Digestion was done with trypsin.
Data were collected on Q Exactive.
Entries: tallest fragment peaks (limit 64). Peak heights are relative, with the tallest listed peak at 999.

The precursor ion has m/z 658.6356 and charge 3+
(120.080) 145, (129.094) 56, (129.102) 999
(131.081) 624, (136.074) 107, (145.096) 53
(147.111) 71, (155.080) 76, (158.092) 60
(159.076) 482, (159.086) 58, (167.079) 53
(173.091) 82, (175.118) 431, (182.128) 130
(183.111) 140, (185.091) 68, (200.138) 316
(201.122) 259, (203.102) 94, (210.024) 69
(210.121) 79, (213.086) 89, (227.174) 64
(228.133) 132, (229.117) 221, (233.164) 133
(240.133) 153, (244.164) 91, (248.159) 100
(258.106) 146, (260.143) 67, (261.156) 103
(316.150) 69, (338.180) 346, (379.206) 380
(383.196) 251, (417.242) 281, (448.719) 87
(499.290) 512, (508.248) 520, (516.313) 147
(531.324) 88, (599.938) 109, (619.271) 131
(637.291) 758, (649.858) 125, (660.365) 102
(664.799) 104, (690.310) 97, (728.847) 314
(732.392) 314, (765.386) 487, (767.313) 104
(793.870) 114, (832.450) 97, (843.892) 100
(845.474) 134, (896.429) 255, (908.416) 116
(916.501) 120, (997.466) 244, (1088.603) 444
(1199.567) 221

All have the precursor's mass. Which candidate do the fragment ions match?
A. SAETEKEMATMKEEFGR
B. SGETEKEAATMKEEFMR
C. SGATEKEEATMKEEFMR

Answer: A (SAETEKEMATMKEEFGR). Matching the b and y ions to the spectrum gives 15 for A, 1 for B and 1 for C.

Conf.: 0.99
Assigned peaks: 637.291 y5; 131.081 a2; 508.248 y4; 765.386 y6; 159.076 b2; 175.118 y1; 379.206 y3; 728.847 y12^2+; 896.429 y7; 383.196 y6^2+; 997.466 y8; 1199.567 y10; 120.080 Imm-F; 908.416 y15^2+; 664.799 y11^2+; 843.892 y14^2+; 448.719 y7^2+; 173.091 internal AT; 155.080 internal AT-18; 260.143 internal MK; 158.092 y1-17; 145.096 internal AT-28